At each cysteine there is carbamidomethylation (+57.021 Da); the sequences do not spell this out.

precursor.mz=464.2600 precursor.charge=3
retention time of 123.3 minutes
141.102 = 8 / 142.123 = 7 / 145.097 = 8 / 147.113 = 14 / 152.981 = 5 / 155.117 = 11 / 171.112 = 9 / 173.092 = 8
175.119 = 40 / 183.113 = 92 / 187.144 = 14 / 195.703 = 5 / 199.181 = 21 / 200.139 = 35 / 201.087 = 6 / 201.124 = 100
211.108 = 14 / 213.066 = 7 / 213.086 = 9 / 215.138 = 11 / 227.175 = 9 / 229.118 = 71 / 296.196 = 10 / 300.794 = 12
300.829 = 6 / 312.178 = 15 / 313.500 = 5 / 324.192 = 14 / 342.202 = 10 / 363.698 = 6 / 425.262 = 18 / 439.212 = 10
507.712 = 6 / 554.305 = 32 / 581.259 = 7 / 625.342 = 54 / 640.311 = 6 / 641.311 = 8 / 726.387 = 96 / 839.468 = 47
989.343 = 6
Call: no reliable match

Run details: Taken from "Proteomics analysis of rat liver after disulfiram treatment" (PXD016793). Sample organism: Rattus norvegicus. Sample conditions: strain: Sprague-Dawley; material: liver; treatment: none (standard diet alone); dose: 0 mg/kg body weight; medium: standard diet; time: 12 weeks. Digestion: trypsin. The fragmentation method was HCD, and the measurements were made on Q Exactive.